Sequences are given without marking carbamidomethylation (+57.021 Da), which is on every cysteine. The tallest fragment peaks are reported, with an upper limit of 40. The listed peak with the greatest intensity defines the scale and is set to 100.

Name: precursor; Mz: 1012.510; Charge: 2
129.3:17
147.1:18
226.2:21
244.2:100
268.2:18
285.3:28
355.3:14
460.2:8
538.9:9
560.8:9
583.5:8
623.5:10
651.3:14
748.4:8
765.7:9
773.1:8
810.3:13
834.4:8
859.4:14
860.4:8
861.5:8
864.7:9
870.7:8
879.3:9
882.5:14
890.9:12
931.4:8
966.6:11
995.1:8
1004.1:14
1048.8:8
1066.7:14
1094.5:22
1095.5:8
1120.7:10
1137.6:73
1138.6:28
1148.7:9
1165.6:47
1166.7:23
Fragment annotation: 244.2: y(2)+; 1137.6: a(11)+; 1165.6: b(11)+; 285.3: b(2)+; 1166.7: b(11)+ isotope; 1094.5: b(10)+; 226.2: y(2)-H2O+; 147.1: y(1)+; 268.2: b(2)-NH3+; 859.4: y(8)+; 651.3: b(6)+; 890.9: b(17)++; 966.6: b(9)+; 879.3: b(8)+; 460.2: y(4)+; 861.5: b(8)-H2O+; 748.4: b(7)-NH3+; 860.4: y(8)+ isotope; 870.7: y(17)++; 1095.5: b(10)+ isotope; 583.5: b(11)++
Likeliest peptide: RKPPTANNSQAPSTNSEPK [99%]
PTMs: none; Chemical formula: C83H138N28O31; Bond coverage: 9 of 18; Measured neutral mass: 2023.005 Da; Residues whose order the peaks leave open: R1-K2, P3-A6, P12-N15, S16-E17

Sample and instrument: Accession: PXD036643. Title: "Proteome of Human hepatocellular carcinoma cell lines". Species sampled: Homo sapiens. Experimental condition: run type: fraction series; strain: HCCLM3; material: cultured cells; health: hepatocellular carcinoma; medium: DMEM with 10% fetal bovine serum; extract: whole-cell lysate tryptic peptides, high-pH reversed-phase fractionated; fraction: 3. The proteins had been digested by trypsin. Fragment spectra were generated by HCD and measured on Q Exactive HF. Fragments were measured at unit resolution, so match them within 0.5 m/z.